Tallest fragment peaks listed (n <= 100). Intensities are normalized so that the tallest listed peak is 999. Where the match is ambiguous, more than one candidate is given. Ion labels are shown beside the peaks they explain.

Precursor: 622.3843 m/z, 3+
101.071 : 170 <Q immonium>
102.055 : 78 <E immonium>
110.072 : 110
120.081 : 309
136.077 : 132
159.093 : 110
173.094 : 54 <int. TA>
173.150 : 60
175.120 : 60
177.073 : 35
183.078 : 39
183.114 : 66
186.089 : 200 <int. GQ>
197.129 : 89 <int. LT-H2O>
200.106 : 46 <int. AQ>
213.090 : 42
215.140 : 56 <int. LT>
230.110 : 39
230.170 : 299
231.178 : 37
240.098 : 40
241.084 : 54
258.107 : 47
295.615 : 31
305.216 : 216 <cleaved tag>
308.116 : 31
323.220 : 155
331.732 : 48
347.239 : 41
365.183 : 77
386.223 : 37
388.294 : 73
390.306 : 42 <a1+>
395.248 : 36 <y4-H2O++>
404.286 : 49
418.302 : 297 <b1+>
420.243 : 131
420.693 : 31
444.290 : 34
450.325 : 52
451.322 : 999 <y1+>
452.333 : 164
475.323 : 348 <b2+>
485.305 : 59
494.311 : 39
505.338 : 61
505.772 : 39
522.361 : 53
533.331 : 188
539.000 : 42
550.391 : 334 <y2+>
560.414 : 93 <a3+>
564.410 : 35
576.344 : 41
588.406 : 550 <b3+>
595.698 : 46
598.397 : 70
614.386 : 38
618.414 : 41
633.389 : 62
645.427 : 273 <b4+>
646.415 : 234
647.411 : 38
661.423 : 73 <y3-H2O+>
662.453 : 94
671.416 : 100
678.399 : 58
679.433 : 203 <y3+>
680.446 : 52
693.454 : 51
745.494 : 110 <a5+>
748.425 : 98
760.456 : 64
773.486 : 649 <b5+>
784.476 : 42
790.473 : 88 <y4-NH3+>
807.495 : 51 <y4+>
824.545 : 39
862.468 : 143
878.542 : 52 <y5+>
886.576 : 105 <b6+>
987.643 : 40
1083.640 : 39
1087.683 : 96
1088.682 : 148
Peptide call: (tmtpro)-LGIGQLTAQEVK(tmtpro) (high)
Monoisotopic mass: 1864.1279 Da
Explained intensity: 53%
From protein: LETM1 domain-containing protein 1 (Letmd1, Q924L1)
Residues the ladder does not order: none

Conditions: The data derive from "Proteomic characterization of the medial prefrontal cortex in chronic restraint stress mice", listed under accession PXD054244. Derived from Mus musculus. The sample: material: medial prefrontal cortex. Digestion protease: trypsin. Instrument | Orbitrap Fusion Lumos.